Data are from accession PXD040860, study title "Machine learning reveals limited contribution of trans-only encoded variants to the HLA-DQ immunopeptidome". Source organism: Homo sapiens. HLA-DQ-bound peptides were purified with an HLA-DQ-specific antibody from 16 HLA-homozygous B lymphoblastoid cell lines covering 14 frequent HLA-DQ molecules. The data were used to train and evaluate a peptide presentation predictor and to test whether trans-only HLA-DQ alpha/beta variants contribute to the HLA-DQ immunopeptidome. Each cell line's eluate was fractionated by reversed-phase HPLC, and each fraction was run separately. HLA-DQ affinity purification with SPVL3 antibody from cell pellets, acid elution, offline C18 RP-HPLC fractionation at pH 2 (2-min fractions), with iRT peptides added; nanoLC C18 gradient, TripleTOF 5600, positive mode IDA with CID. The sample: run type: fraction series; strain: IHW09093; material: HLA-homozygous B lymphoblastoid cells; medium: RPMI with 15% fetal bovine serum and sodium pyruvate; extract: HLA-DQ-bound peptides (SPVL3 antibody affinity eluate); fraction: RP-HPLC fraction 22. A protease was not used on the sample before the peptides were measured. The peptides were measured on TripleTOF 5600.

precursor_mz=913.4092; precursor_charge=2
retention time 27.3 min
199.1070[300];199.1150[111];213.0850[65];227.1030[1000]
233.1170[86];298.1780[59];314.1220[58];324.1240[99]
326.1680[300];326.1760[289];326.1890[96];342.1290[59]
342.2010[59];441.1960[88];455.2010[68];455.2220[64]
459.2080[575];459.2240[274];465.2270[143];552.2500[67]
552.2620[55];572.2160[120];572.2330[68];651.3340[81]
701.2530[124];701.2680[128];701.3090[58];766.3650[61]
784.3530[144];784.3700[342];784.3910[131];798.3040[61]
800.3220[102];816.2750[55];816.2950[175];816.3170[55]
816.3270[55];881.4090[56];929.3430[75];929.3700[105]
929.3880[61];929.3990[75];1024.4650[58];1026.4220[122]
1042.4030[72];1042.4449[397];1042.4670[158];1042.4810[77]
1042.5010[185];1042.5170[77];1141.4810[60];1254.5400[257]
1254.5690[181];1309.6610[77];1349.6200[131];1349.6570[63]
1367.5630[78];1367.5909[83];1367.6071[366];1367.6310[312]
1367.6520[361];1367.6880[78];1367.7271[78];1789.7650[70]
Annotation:
233.1170	y2
324.1240	internal DPE-H2O
326.1680	internal IDP
342.1290	internal DPE
342.2010	b3
441.1960	y4-H2O
455.2220	internal IDPE
459.2080	y4
552.2620	internal PDLPE
572.2160	internal PESEE
651.3340	internal PDLPEV
701.2680	internal PESEEE
766.3650	b7-H2O
784.3700	b7
1024.4650	b9-H2O
1042.4670	b9
1254.5400	b11
1349.6200	b12-H2O
1367.6310	b12
Candidates, best first:
* LIDPESEEEPDLPEVD [90%]
Modifications: none | Molecular formula: C78H120N16O34 | Error: -6.3 ppm | Matched intensity: 32% | Bonds covered: 6 of 15 | Species: Homo sapiens | Neutral mass: 1824.804 Da | Order not fixed by the main ion series: L1-D3, P4-E7, P10-D11, P13-E14, V15-D16